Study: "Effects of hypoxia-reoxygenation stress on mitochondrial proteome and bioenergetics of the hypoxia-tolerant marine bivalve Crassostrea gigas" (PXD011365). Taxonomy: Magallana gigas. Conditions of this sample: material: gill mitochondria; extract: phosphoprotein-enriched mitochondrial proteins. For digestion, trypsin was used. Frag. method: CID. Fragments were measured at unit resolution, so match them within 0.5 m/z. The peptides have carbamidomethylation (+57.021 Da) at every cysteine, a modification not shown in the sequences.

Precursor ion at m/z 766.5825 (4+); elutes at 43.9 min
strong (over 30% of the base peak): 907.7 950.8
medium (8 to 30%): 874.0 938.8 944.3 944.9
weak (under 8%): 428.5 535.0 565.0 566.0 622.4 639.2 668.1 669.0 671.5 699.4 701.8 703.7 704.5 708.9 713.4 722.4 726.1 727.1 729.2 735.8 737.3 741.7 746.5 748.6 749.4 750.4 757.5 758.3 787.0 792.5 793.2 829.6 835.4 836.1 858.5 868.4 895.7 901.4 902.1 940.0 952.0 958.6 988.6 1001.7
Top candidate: TLETDEGNTTSPTDKTEN(+0.98)GTDEHVEGER, fair
Fragment annotation: 874.0 is y24³⁺ | 907.7 is y25³⁺ | 944.3 is b9-NH3 | 950.8 is y26³⁺